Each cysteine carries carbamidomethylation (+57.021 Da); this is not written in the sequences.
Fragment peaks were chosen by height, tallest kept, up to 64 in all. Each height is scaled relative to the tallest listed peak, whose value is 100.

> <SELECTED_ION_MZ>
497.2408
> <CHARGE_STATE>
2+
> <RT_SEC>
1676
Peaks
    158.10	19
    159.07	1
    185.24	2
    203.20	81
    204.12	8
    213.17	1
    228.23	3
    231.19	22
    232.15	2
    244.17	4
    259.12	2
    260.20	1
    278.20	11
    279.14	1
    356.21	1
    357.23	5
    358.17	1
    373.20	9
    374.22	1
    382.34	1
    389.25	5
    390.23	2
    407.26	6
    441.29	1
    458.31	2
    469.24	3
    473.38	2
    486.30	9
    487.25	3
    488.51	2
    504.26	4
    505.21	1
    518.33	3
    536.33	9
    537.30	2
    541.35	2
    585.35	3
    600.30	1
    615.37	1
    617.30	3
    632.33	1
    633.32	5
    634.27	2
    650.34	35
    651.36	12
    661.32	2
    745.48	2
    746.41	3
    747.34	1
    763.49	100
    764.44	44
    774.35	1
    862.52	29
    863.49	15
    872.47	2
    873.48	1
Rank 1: MVINEEMK
Chance of being right: 99%
Mods: none
Chemical formula: C41H72N10O14S2
Mass error: -0.0 ppm
Matched intensity: 80%
Backbone bonds with an ion: 6 of 7
Observed mass: 992.467 Da
Stretches of unproven order: M7-K8
Fragment ions:
- 203.20: a2
- 231.19: b2
- 278.20: y2
- 373.20: y6-H2O^2+
- 389.25: y3-H2O
- 407.26: y3
- 458.31: b4
- 518.33: y4-H2O
- 536.33: y4
- 537.30: y4 iso1
- 633.32: y5-NH3
- 634.27: y5-NH3 iso1
- 650.34: y5
- 651.36: y5 iso1
- 746.41: y6-NH3
- 747.34: y6-NH3 iso1
- 763.49: y6
- 764.44: y6 iso1
- 862.52: y7
- 863.49: y7 iso1

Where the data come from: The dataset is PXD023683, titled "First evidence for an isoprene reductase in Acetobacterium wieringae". Digestion protease: trypsin. Fragmentation by HCD; spectra measured on Orbitrap Fusion Lumos. Low-resolution MS/MS; allow 0.5 m/z on fragment masses.